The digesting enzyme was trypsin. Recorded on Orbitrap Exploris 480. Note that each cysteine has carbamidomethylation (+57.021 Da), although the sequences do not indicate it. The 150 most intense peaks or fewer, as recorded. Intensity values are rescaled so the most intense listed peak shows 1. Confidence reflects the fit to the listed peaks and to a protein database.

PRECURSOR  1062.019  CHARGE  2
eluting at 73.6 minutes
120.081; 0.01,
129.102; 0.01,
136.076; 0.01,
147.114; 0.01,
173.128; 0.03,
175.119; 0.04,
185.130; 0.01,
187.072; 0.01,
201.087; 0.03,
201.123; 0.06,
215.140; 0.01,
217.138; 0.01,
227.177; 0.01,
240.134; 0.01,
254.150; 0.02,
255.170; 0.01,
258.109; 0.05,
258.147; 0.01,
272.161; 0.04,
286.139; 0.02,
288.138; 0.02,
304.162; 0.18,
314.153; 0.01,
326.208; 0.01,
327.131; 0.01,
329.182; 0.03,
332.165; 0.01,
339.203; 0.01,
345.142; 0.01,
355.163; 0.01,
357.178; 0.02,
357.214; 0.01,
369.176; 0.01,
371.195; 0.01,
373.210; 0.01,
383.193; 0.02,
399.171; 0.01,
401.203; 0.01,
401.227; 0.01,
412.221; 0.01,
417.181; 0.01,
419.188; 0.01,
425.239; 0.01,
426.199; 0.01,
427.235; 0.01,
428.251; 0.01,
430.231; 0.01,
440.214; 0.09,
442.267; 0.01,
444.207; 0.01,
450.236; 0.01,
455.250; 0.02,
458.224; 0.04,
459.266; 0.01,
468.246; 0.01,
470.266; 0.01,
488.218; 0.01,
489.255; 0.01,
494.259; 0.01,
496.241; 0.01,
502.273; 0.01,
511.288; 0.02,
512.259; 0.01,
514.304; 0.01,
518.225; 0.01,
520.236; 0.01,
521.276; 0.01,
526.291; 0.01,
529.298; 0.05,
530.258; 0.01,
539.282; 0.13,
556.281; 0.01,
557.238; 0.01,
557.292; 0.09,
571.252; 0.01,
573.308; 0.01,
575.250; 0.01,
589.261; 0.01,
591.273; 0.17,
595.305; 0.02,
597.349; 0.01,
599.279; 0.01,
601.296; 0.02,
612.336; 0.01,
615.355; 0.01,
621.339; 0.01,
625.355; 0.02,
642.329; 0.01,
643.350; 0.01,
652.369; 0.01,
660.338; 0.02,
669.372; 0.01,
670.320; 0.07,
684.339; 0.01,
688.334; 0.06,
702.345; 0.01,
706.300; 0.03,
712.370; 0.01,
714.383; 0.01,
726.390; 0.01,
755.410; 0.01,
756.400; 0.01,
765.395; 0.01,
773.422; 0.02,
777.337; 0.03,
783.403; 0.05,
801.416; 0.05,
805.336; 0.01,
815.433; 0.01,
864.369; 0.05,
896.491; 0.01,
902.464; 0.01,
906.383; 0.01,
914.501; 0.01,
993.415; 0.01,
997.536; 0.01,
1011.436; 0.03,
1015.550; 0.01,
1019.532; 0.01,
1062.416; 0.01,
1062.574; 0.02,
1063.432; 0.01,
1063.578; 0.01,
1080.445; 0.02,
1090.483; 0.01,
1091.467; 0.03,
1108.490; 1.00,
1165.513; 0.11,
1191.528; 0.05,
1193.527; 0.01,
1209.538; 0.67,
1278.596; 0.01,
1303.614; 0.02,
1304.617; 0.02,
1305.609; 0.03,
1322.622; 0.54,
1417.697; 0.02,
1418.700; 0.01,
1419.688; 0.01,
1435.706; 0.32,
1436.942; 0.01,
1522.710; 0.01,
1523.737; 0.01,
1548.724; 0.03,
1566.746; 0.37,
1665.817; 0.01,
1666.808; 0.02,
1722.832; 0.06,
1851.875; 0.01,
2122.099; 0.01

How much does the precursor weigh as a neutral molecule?
Mass (neutral) 2122.023 Da, computed as (m/z − 1.00728) × 2.

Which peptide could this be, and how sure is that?
  SLAEGVMLLTPFSADATDER | 99%

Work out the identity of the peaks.
120.081 [imm. F]; 173.128 [a2]; 175.119 [y1]; 185.130 [int(LA)]; 187.072 [int(EG)]; 201.087 [int(AE)]; 201.123 [b2]; 215.140 [int(LT)]; 227.177 [int(LL)]; 254.150 [b3-H2O]; 258.109 [int(AEG)]; 272.161 [b3]; 286.139 [int(EGV)]; 288.138 [int(GVM)]; 304.162 [y2]; 345.142 [int(SADA)]; 357.178 [int(AEGV)]; 371.195 [int(LAEG)]; 373.210 [a4]; 383.193 [b4-H2O]; 401.203 [b4]; 417.181 [int(EGVM)]; 419.188 [y3]; 430.231 [a5]; 440.214 [b5-H2O]; 458.224 [b5]; 459.266 [int(MLLT)]; 518.225 [int(PFSAD)]; 520.236 [y4]; 529.298 [a6]; 539.282 [b6-H2O]; 557.292 [b6]; 589.261 [int(PFSADA)]; 591.273 [y5]; 660.338 [a7]; 670.320 [b7-H2O]; 688.334 [b7]; 706.300 [y6]; 773.422 [a8]; 777.337 [y7]; 783.403 [b8-H2O]; 801.416 [b8]; 864.369 [y8]; 896.491 [b9-H2O]; 914.501 [b9]; 997.536 [b10-H2O]; 1011.436 [y9]; 1015.550 [b10]; 1090.483 [y10-H2O]; 1091.467 [y10-NH3]; 1108.490 [y10]; 1191.528 [y11-H2O]; 1209.538 [y11]; 1304.617 [y12-H2O]; 1305.609 [y12-H2O 13C]; 1322.622 [y12]; 1417.697 [y13-H2O]; 1418.700 [y13-H2O 13C]; 1435.706 [y13]; 1548.724 [y14-H2O]; 1566.746 [y14]; 1665.817 [y15]; 1666.808 [y15 13C]; 1722.832 [y16]; 1851.875 [y17]

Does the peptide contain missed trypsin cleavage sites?
No missed cleavages.

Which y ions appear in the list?
y1, y2, y3, y4, y5, y6, y7, y8, y9, y10, y11, y12, y13, y14, y15, y16 and y17.